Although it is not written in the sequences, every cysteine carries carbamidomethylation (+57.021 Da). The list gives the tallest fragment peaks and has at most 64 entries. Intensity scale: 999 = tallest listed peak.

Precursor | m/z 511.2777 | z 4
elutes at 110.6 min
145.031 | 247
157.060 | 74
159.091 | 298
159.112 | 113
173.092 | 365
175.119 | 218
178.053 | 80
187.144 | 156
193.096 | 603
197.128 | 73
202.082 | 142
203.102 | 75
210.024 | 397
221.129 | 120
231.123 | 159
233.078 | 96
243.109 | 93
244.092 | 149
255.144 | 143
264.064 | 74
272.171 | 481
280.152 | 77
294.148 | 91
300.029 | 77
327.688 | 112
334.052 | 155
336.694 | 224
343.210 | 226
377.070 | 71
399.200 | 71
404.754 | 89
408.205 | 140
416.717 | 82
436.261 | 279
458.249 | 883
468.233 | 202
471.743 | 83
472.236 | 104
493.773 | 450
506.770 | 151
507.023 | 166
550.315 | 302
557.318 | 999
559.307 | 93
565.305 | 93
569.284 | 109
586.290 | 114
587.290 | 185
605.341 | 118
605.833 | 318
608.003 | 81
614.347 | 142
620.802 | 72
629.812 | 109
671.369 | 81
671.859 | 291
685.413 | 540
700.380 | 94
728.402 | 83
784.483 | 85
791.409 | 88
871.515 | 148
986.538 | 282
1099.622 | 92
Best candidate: GYKHTLN(+0.98)QIDSVKVWPR
Assignment confidence: 0.99
Elemental formula: C93H144N26O26
Bonds covered: 14 of 16
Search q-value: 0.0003
Source protein: Alpha-2-HS-glycoprotein (AHSG, P12763)
Position in protein: 55-71
Organism: Bos taurus
Residues the ladder does not order: G1-Y2, H4-T5
Peak assignments:
| m/z | ion |
|---|---|
| 159.09 | W immonium |
| 175.12 | y1 |
| 193.10 | a2 |
| 244.09 | int(N(+0.98)Q) |
| 255.14 | y2-NH3 |
| 272.17 | y2 |
| 294.15 | b5^2 |
| 343.21 | y5^2 |
| 399.20 | b7-H2O^2 |
| 408.21 | b7^2 |
| 436.26 | y7^2 |
| 458.25 | y3 |
| 468.23 | b4-H2O |
| 472.24 | b8^2 |
| 493.77 | y8^2 |
| 506.77 | prec-H2O^4 |
| 507.02 | prec-NH3^4 |
| 550.32 | y9^2 |
| 557.32 | y4 |
| 565.31 | y14^3 |
| 569.28 | b5-H2O |
| 586.29 | b10^2 |
| 587.29 | b5 |
| 605.34 | y10-H2O^2 |
| 605.83 | y10-NH3^2 |
| 608.00 | y15^3 |
| 614.35 | y10^2 |
| 620.80 | b11-H2O^2 |
| 629.81 | b11^2 |
| 671.86 | y11^2 |
| 685.41 | y5 |
| 700.38 | b6 |
| 728.40 | y12^2 |
| 784.48 | y6 |
| 871.52 | y7 |
| 986.54 | y8 |
| 1099.62 | y9 |

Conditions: Organisms in this study: Homo sapiens and Mus musculus. Protein cleavage by trypsin. Mass spectrometer: Q Exactive.